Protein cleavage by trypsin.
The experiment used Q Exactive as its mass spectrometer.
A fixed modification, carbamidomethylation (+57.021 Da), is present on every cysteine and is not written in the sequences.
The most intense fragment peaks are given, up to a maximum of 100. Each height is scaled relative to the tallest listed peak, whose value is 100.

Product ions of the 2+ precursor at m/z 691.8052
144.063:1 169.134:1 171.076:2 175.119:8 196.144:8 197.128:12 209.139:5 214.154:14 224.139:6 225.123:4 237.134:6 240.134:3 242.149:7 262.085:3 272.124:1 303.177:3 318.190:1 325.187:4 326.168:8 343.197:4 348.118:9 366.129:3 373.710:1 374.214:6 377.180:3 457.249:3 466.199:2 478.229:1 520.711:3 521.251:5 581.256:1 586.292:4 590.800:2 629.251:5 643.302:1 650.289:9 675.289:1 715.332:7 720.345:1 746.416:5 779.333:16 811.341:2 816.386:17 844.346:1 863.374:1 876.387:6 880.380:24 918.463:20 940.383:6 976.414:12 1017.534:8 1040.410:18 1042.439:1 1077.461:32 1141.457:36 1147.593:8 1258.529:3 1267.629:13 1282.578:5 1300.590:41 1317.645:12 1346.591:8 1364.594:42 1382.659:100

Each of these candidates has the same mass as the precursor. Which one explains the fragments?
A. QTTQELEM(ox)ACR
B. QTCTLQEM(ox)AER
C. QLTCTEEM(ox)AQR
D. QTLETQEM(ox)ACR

C, QLTCTEEM(ox)AQR. Matched fragment ions of the b and y series: 1 for A, 2 for B, 12 for C and 4 for D.

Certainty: near certain, 99%
Ions assigned: y9 at 1141.457, y9-CH4SO at 1077.461, y7 at 880.380, y8 at 1040.410, y7-CH4SO at 816.386, y6 at 779.333, a2 at 214.154, y8-CH4SO at 976.414, y5 at 650.289, y1 at 175.119, b3-NH3 at 326.168, b2 at 242.149, y6-CH4SO at 715.332, b2-H2O at 224.139, y3 at 374.214, y4 at 521.251, b3-H2O at 325.187, y5-CH4SO at 586.292, b3 at 343.197, b2-NH3 at 225.123, y4-CH4SO at 457.249, y8 2+ at 520.711, y2 at 303.177, b7-H2O at 844.346